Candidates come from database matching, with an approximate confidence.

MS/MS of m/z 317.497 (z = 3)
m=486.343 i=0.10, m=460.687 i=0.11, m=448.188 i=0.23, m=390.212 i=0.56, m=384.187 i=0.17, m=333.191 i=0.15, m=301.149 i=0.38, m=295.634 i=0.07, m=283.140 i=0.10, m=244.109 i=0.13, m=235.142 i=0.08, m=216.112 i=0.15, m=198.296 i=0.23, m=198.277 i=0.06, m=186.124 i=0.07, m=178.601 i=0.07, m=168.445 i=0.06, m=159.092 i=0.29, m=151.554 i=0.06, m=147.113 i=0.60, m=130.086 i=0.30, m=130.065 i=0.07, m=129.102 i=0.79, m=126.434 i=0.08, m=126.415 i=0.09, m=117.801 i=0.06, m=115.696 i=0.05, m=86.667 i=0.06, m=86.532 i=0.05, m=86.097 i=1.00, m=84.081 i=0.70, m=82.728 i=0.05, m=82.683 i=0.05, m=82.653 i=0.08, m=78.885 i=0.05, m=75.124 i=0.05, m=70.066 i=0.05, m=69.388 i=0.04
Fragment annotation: 147.11 = y1 +K; 333.19 = y2 +W; 390.21 = y3 +G; 186.12 = b2 +GK; 301.15 = b3 +D; 448.19 = b4 +M(ox); 129.10 = y1-H2O; 130.09 = y1-NH3; 283.14 = b3-H2O; 384.19 = b4-CH4SO; 216.11 = int. GW-CO; 244.11 = int. GW; 84.08 = imm. K-NH3; 86.10 = imm. L/I; 159.09 = imm. W
Proposed peptide: GKDM(ox)LGWK
Estimated probability: 0.99
Modified residues: oxidation on M4; Formula: C42H67N11O12S; Matched intensity: 77%; Bonds covered: 6 of 7; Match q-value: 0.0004; From protein: Isoleucine--tRNA ligase, cytoplasmic (SMACR_07812, A0A8S8ZH26); Measured neutral mass: 949.469 Da

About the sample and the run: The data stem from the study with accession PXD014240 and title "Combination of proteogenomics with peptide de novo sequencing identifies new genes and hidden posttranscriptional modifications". Sampled organism(s): Sordaria macrospora. Sample details: strain: R19027 (wild type); genotype: wild type; genome: PRJNA391581; material: mycelium; time: 7 days; medium: BMM liquid medium; method: trypsin digestion, pH 8. Digestion enzyme: trypsin.